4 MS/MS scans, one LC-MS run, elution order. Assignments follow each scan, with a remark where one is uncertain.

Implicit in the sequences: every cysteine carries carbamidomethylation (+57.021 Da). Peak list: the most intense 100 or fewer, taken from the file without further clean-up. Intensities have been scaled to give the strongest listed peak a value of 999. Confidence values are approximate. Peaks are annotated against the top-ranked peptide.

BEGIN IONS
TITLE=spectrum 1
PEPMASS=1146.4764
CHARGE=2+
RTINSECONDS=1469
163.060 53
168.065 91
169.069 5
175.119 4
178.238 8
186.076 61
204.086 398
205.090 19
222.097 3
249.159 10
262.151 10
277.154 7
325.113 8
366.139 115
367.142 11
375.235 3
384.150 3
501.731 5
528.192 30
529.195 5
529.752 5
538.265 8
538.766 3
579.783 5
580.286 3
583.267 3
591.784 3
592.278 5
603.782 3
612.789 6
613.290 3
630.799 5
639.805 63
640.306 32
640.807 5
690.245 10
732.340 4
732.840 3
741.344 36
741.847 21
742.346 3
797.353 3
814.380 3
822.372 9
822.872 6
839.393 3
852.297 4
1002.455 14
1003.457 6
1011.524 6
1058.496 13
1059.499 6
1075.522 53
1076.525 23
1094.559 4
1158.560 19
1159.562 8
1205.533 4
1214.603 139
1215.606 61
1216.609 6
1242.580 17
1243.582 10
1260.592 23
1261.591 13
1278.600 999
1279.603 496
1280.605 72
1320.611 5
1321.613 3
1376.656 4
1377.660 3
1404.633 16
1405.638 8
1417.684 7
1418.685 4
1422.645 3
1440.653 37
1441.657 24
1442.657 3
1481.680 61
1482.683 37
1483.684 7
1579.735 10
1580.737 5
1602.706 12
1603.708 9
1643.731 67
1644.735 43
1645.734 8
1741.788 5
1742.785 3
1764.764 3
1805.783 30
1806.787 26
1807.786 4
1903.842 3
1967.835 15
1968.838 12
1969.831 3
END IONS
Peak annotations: no ion series assigned
Best hit: no confident match
Precursor neutral mass: 2290.938 Da

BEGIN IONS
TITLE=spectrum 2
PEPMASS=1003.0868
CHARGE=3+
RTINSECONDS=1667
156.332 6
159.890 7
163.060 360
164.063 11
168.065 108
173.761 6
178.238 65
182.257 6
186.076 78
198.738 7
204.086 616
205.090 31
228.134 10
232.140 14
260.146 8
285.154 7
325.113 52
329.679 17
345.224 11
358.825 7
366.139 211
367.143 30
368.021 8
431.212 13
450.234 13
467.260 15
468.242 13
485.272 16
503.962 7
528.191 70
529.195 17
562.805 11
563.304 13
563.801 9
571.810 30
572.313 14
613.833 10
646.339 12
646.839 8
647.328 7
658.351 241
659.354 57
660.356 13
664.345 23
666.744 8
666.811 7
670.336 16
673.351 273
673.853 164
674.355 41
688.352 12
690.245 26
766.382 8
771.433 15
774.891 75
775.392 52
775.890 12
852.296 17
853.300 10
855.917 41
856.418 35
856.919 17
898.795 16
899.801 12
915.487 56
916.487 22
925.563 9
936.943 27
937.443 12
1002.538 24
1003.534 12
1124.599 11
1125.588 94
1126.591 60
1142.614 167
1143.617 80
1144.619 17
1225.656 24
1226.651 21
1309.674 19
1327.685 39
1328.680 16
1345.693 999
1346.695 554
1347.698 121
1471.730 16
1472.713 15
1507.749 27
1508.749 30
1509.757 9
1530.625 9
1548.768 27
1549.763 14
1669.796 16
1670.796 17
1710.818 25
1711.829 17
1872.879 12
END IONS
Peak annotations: y2 +GR at 232.14, y3 +I at 345.22, y6 +PSE at 658.35, y6(2+) at 329.68, y7 +I at 771.43, y9 +GS at 915.49, b2 +LN at 228.13, b5 +GSI at 485.27, b5-18 at 467.26, b5-17 at 468.24, HexNAc-2H2O at 168.07, HexNAc-H2O at 186.08, HexNAc at 204.09, HexHexNAc at 366.14, Hex2HexNAc at 528.19, Y0(2+) at 571.81, Y1(2+) at 673.35, Y2(2+) at 774.89, Y3(2+) at 855.92, Y4(2+) at 936.94, Y0 at 1142.61, Y1 at 1345.69, Y2 at 1548.77, Y3 at 1710.82, Y4 at 1872.88, HexNAc isotope at 205.09, HexHexNAc isotope at 367.14, Hex2HexNAc isotope at 529.20, Y0(2+) isotope at 572.31, y6 isotope at 659.35, y6 2nd isotope at 660.36, Y1(2+) isotope at 673.85, Y1(2+) 2nd isotope at 674.36, Y2(2+) isotope at 775.39, Y2(2+) 2nd isotope at 775.89, Y3(2+) isotope at 856.42, Y3(2+) 2nd isotope at 856.92, y9 isotope at 916.49, Y4(2+) isotope at 937.44, Y0 isotope at 1143.62, Y0 2nd isotope at 1144.62, Y1 isotope at 1346.70, Y1 2nd isotope at 1347.70, Y2 isotope at 1549.76, Y3 isotope at 1711.83
Best hit: LN(+1864.63)GSIPSEIGR
Estimated probability: 90%
Other candidates: none found
Modified residues: an N-glycan of composition HexNAc2Hex9 on N2; Error: -1.6 ppm; Cleavages seen: 5 of 10; Precursor neutral mass: 3006.239 Da; Residues whose order the peaks leave open: L1-N2, G3-S4, P6-E8, G10-R11

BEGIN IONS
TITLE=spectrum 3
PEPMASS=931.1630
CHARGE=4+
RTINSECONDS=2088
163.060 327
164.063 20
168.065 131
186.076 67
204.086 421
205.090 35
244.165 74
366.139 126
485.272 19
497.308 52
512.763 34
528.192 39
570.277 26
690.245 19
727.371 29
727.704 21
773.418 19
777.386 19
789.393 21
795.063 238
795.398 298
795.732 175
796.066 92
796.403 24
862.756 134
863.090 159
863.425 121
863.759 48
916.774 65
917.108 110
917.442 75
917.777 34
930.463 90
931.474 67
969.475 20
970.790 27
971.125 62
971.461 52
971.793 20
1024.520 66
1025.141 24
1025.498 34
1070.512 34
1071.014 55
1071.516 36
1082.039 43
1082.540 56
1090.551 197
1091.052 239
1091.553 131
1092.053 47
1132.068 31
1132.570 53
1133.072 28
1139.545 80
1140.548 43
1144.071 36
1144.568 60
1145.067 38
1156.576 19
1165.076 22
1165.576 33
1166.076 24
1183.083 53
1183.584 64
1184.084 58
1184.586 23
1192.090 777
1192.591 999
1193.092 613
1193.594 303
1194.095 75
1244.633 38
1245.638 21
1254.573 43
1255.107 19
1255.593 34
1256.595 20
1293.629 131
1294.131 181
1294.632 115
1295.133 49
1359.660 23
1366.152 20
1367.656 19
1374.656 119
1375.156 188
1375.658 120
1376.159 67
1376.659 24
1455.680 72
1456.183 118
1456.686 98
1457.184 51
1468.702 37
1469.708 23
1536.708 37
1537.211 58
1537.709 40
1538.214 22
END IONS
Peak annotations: y2 +PK at 244.17, y5 +GPV at 497.31, y7 +FE at 773.42, y9 +NH at 1024.52, y9(2+) at 512.76, y10 +D at 1139.55, y10(2+) at 570.28, y11 +D at 1254.57, y12 +L at 1367.66, y13 +T at 1468.70, y17(2+) at 969.48, b5 at 485.27, b11 at 1156.58, HexNAc-2H2O at 168.07, HexNAc-H2O at 186.08, HexNAc at 204.09, HexHexNAc at 366.14, Hex2HexNAc at 528.19, Y0(3+) at 727.37, Y1(3+) at 795.06, Y2(3+) at 862.76, Y3(3+) at 916.77, Y4(3+) at 970.79, Y0(2+) at 1090.55, Y1(2+) at 1192.09, Y2(2+) at 1293.63, Y3(2+) at 1374.66, Y4(2+) at 1455.68, Y5(2+) at 1536.71, HexNAc isotope at 205.09, Y0(3+) isotope at 727.70, Y1(3+) isotope at 795.40, Y1(3+) 2nd isotope at 795.73, Y1(3+) 3rd isotope at 796.07, Y2(3+) isotope at 863.09, Y2(3+) 2nd isotope at 863.43, Y2(3+) 3rd isotope at 863.76, Y3(3+) isotope at 917.11, Y3(3+) 2nd isotope at 917.44, Y3(3+) 3rd isotope at 917.78, Y4(3+) isotope at 971.13, Y4(3+) 2nd isotope at 971.46, Y4(3+) 3rd isotope at 971.79, Y0(2+) isotope at 1091.05, Y0(2+) 2nd isotope at 1091.55, Y0(2+) 3rd isotope at 1092.05, y10 isotope at 1140.55, Y1(2+) isotope at 1192.59, Y1(2+) 2nd isotope at 1193.09, Y1(2+) 3rd isotope at 1193.59, Y2(2+) isotope at 1294.13, Y2(2+) 2nd isotope at 1294.63, Y2(2+) 3rd isotope at 1295.13, Y3(2+) isotope at 1375.16, Y3(2+) 2nd isotope at 1375.66, Y3(2+) 3rd isotope at 1376.16, Y4(2+) isotope at 1456.18, Y4(2+) 2nd isotope at 1456.69, Y4(2+) 3rd isotope at 1457.18, y13 isotope at 1469.71, Y5(2+) isotope at 1537.21, Y5(2+) 2nd isotope at 1537.71, Y5(2+) 3rd isotope at 1538.21
Best hit: GGKLEN(+1540.53)LTLDDNHFEGPVPK isolated at M+1
Estimated probability: 90%
Other candidates: none found
Modified residues: an N-glycan of composition HexNAc2Hex7 on N6; Cleavages seen: 10 of 19; Precursor neutral mass: 3720.623 Da (M+1 peak); Residues whose order the peaks leave open: G1-K3, L4-E5, N6-L7, N12-H13, F14-E15, G16-V18, P19-K20

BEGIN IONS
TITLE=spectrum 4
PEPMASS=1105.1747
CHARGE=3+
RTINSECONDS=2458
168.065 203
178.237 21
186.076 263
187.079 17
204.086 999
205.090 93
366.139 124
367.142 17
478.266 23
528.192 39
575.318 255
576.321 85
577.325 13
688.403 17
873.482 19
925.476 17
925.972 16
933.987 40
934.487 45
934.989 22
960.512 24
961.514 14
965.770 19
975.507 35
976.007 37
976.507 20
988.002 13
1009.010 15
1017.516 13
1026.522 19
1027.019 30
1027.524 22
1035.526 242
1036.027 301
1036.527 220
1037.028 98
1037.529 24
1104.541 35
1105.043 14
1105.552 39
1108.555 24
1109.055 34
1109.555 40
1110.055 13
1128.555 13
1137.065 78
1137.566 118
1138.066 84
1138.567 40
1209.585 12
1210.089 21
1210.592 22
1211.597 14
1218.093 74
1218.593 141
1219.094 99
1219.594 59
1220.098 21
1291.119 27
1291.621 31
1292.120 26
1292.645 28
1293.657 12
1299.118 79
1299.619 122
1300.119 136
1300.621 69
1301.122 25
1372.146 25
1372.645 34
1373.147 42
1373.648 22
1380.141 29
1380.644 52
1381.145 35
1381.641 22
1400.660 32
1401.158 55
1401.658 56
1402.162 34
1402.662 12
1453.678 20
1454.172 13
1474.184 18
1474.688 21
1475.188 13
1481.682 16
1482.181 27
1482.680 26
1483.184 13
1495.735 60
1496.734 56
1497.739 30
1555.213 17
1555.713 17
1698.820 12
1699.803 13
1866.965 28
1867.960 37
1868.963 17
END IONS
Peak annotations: y4 at 478.27, y5 +P at 575.32, y6 +I at 688.40, y8 +GQ at 873.48, y9 +S at 960.51, HexNAc-2H2O at 168.07, HexNAc-H2O at 186.08, HexNAc at 204.09, HexHexNAc at 366.14, Hex2HexNAc at 528.19, Y0(2+) at 933.99, Y1(2+) at 1035.53, Y1+Fuc(2+) at 1108.56, Y2(2+) at 1137.07, Y2+Fuc(2+) at 1210.09, Y3(2+) at 1218.09, Y4(2+) at 1299.12, Y5(2+) at 1380.14, Y0 at 1866.97, HexNAc-H2O isotope at 187.08, HexNAc isotope at 205.09, HexHexNAc isotope at 367.14, y5 isotope at 576.32, y5 2nd isotope at 577.33, Y0(2+) isotope at 934.49, Y0(2+) 2nd isotope at 934.99, y9 isotope at 961.51, Y1(2+) isotope at 1036.03, Y1(2+) 2nd isotope at 1036.53, Y1(2+) 3rd isotope at 1037.03, Y1+Fuc(2+) isotope at 1109.06, Y1+Fuc(2+) 2nd isotope at 1109.56, Y1+Fuc(2+) 3rd isotope at 1110.06, Y2(2+) isotope at 1137.57, Y2(2+) 2nd isotope at 1138.07, Y2(2+) 3rd isotope at 1138.57, Y2+Fuc(2+) isotope at 1210.59, Y3(2+) isotope at 1218.59, Y3(2+) 2nd isotope at 1219.09, Y3(2+) 3rd isotope at 1219.59, Y4(2+) isotope at 1299.62, Y4(2+) 2nd isotope at 1300.12, Y4(2+) 3rd isotope at 1300.62, Y5(2+) isotope at 1380.64, Y5(2+) 2nd isotope at 1381.15, Y5(2+) 3rd isotope at 1381.64, Y0 isotope at 1867.96, Y0 2nd isotope at 1868.96
Best hit: LDLSHNN(+1444.53)LSGQIPPSFK isolated at M+2
Estimated probability: 90%
Other candidates: none found
Modified residues: an N-glycan of composition HexNAc4Hex3Fuc1 on N7; Cleavages seen: 5 of 16; Precursor neutral mass: 3312.502 Da (M+2 peak); Residues whose order the peaks leave open: L1-L8, G10-Q11, P14-K17

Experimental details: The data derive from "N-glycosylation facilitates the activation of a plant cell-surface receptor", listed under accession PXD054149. This sample is of Arabidopsis thaliana origin. The sample: material: seedlings, MIK2-HA gel band; genotype: 35S::MIK2-HA overexpression; time: 2 weeks; medium: 1/2 MS plates; extract: anti-HA immunoprecipitation, in-gel trypsin digest. Proteolysis was carried out with trypsin. Measured on Orbitrap Fusion Lumos (HCD).